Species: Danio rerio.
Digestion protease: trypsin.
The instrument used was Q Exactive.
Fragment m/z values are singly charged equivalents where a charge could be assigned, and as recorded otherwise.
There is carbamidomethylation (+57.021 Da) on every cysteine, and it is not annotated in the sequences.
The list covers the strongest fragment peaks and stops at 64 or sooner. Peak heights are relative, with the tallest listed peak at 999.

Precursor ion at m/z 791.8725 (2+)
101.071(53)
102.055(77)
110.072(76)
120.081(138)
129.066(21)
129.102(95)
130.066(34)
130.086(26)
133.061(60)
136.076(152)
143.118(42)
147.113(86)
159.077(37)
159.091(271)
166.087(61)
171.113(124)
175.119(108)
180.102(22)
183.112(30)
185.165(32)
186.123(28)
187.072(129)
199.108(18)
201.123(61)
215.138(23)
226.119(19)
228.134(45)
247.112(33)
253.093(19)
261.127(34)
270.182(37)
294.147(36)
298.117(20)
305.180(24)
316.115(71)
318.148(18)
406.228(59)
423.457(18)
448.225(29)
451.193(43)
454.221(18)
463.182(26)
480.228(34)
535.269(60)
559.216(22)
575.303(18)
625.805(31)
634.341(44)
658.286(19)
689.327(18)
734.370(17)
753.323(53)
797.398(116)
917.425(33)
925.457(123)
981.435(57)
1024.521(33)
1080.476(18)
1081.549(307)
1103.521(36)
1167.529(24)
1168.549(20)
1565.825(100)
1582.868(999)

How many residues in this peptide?
Residue count: 14.

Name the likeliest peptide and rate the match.
1. ADEWGVQYVETSAK [0.99]

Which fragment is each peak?
101.071 imm Q, 102.055 imm E, 129.102 y1-H2O+, 130.086 y1-NH3+, 136.076 imm Y, 147.113 y1+, 159.077 a2+, 159.091 imm W, 187.072 b2+, 201.123 y2-NH3+, 305.180 y3+, 316.115 b3+, 406.228 y4+, 454.221 y8-H2O++, 535.269 y5+, 559.216 b5+, 625.805 y11-NH3++, 634.341 y6+, 658.286 b6+, 797.398 y7+, 925.457 y8+, 1024.521 y9+, 1081.549 y10+

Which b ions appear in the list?
b2, b3, b5 and b6.

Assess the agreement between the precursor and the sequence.
Calc. m/z 791.8728, error -0.4 ppm.

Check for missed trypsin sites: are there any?
None.